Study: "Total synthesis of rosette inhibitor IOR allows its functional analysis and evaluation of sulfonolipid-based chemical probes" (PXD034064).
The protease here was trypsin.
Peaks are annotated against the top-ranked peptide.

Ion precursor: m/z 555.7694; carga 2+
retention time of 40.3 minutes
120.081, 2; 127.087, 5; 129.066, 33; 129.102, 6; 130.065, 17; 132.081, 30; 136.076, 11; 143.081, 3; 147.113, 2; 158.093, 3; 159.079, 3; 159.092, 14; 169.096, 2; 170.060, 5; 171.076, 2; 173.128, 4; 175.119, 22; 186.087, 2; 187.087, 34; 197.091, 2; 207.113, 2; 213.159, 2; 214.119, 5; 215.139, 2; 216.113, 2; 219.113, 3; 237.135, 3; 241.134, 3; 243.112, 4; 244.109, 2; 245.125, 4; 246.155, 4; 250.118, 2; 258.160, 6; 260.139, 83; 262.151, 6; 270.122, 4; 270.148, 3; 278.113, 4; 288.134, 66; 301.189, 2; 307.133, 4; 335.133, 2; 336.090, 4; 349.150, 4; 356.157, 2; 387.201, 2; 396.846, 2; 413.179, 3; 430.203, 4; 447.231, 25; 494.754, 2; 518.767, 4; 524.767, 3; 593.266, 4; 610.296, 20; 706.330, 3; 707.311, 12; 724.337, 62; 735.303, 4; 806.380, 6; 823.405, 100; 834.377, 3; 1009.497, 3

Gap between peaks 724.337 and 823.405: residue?
The gap comes to 99.068. The residue that fits is valine (V), residue mass 99.068.

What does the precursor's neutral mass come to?
1109.524 Da, obtained as 2 × (m/z − 1.00728).

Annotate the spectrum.
m/z 175.119: y1 +R
m/z 262.151: y2 +S
m/z 447.231: y4 +GQ
m/z 610.296: y5 +Y
m/z 724.337: y6 +N
m/z 823.405: y7 +V
m/z 288.134: b2 +TW
m/z 387.201: b3 +V
m/z 158.093: y1-NH3
m/z 245.125: y2-NH3
m/z 430.203: y4-NH3
m/z 593.266: y5-NH3
m/z 706.330: y6-H2O
m/z 707.311: y6-NH3
m/z 806.380: y7-NH3
m/z 270.122: b2-H2O
m/z 260.139: a2
m/z 186.087: internal-GQ
m/z 214.119: internal-VN
m/z 250.118: internal-NY-CO
m/z 278.113: internal-NY
m/z 335.133: internal-NYG
m/z 349.150: internal-YGQ
m/z 136.076: immonium Y
m/z 159.092: immonium W

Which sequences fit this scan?
TWVNYGQSR
Confidence: 0.99

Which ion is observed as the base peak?
m/z 823.405 is labelled y7, which refers to the last 7 residues (VNYGQSR), charge 1+.